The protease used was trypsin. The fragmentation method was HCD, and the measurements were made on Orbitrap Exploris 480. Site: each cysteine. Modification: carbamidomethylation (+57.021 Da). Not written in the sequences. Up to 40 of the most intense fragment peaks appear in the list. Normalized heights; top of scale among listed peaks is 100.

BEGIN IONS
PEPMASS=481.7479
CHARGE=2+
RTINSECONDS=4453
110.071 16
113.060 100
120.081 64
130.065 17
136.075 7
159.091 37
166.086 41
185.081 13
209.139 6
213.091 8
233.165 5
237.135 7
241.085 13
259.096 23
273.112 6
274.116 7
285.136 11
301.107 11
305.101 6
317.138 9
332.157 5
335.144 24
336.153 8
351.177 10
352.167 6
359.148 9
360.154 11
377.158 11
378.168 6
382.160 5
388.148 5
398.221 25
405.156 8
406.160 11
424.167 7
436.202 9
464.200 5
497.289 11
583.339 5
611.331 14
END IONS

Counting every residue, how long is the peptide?
The peptide is 7 residues long.

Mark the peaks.
y1 = 166.086 | y2 = 352.167 | b3 = 398.221 | b4 = 497.289 | b5 = 611.331 | a2 = 233.165 | a5 = 583.339 | internal HVN = 351.177 | immonium H = 110.071 | immonium F = 120.081 | immonium W = 159.091

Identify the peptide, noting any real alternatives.
IFHVNWF (confidence 0.90)

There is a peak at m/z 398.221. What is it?
The peak at m/z 398.221 is the ion b3, which here means the first 3 residues (IFH), charge 1+.

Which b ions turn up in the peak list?
b3, b4 and b5.